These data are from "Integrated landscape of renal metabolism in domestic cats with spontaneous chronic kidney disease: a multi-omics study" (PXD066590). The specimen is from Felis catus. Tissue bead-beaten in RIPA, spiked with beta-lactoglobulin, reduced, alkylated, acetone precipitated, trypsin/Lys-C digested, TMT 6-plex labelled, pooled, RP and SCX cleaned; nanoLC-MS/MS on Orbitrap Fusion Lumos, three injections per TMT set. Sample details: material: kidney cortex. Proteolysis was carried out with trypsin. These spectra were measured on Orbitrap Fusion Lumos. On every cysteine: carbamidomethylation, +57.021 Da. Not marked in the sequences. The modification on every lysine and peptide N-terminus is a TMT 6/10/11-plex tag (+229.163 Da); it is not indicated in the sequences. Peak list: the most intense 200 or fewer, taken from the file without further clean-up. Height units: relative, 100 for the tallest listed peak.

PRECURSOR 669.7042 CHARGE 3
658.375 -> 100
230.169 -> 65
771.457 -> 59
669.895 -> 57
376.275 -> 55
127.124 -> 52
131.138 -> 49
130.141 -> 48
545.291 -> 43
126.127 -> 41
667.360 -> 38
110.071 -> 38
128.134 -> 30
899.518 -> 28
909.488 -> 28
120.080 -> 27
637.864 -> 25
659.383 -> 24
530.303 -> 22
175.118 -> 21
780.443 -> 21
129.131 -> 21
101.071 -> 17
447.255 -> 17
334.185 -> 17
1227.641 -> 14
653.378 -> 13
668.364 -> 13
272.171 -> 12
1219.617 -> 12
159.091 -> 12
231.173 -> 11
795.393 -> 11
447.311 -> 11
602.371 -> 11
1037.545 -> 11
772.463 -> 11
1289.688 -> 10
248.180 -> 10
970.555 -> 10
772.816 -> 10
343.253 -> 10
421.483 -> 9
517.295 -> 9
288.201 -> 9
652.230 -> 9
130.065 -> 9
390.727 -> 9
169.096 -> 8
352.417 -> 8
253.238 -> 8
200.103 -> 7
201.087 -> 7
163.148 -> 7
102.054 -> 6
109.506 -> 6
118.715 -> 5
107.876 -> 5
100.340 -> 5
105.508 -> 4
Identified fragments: 101.071 (imm(Q)), 102.054 (imm(E)), 110.071 (imm(H)), 126.127 (reporter), 127.124 (reporter), 128.134 (reporter), 129.131 (reporter), 130.141 (reporter), 131.138 (reporter), 159.091 (imm(W)), 175.118 (y1), 200.103 (internal-QA), 230.169 (intact tag), 231.173 (intact tag M+1), 288.201 (y2), 334.185 (y5 2+), 390.727 (y6 2+), 517.295 (a2), 530.303 (y4), 545.291 (b2), 658.375 (b3), 659.383 (b3 M+1), 667.360 (y5), 668.364 (y5 M+1), 771.457 (b4), 772.463 (b4 M+1), 780.443 (y6), 899.518 (b5), 909.488 (y7), 970.555 (b6), 1037.545 (y8), 1219.617 (y10-NH3), 1227.641 (b8)
Peptide matches:
1. WELIQAQELHNQLR | 0.99
Modified residues: only the fixed ones; Chemical formula: C87[13C]4H144N25[15N]O25; Calculated monoisotopic mass: 2006.0900 Da; Error: +0.4 ppm; Explained intensity: 71%; Backbone bonds with an ion: 11 of 13; Protein: Spectrin repeat containing nuclear envelope protein 2 (SYNE2, A0ABI7ZTI8); Measured neutral mass: 2006.091 Da; Order not fixed by the main ion series: W1-E2, N11-Q12